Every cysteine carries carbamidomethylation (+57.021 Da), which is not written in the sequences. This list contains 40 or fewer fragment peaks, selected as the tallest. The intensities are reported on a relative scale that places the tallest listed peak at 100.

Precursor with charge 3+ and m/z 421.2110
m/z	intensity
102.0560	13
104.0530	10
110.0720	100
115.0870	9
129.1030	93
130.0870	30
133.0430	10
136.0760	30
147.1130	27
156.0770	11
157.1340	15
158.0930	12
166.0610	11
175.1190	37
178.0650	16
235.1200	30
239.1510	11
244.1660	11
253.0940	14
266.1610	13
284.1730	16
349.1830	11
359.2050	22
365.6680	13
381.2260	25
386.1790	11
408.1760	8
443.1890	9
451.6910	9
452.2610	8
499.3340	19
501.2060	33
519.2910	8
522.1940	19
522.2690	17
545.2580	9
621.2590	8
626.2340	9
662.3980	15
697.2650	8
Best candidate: MDHQNALAPHK
How sure: probable, 90%
Chemical formula: C53H84N18O16S
Calculated mass: 1260.6033 Da
Bond coverage: 6 of 10
Protein's organism: Neurospora crassa
Precursor neutral mass: 1260.611 Da
Annotation: Imm-H at 110.0720 | y1-H2O at 129.1030 | y1-NH3 at 130.0870 | y1 at 147.1130 | y3 at 381.2260 | y2 at 284.1730 | y2-H2O at 266.1610 | Imm-M at 104.0530 | b5 at 626.2340 | b6 at 697.2650 | y4 at 452.2610

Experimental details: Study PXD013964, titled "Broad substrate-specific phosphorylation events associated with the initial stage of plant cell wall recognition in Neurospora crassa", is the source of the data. Sample organism: Neurospora crassa. The sample: strain: FGSC 2489; genotype: wild type; medium: Vogel's salts, pre-grown on 2% sucrose; treatment: D-galacturonic acid + L-rhamnose; dose: 1 mM each; time: 2 minute. Digestion protease: trypsin. Instrument used: Q Exactive.